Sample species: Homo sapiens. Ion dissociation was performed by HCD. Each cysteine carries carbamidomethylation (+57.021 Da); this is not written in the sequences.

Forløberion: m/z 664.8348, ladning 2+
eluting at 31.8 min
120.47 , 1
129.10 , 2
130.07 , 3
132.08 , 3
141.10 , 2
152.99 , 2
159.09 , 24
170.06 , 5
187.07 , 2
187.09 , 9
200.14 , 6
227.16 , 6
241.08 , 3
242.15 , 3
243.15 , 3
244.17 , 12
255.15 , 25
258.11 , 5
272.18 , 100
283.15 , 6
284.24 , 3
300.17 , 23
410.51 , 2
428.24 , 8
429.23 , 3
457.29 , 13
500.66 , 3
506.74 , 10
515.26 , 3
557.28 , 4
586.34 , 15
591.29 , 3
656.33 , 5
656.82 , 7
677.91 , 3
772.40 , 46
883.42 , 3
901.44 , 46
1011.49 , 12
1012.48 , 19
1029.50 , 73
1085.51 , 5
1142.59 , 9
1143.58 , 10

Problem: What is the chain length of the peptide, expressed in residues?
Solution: Length: 11 residues.

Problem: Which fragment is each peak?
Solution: y(2) = 244.17, y(4) = 457.29, y(5) = 586.34, y(7) = 772.40, y(8) = 901.44, y(9) = 1029.50, y(9)²⁺ = 515.26, y(10) = 1142.59, b(2) = 300.17, b(3) = 428.24, b(4) = 557.28, b(9) = 1085.51, y(1)-H2O = 129.10, y(9)-H2O = 1011.49, y(9)-NH3 = 1012.48, y(9)-NH3²⁺ = 506.74, a(2) = 272.18, precursor-NH3²⁺ = 656.33, internal EG = 187.07, internal IQ = 242.15, internal QE = 258.11, W immonium = 159.09, precursor-NH3²⁺+i = 656.82

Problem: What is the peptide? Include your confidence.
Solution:
  WIQEGEEGRPK (confidence 0.99)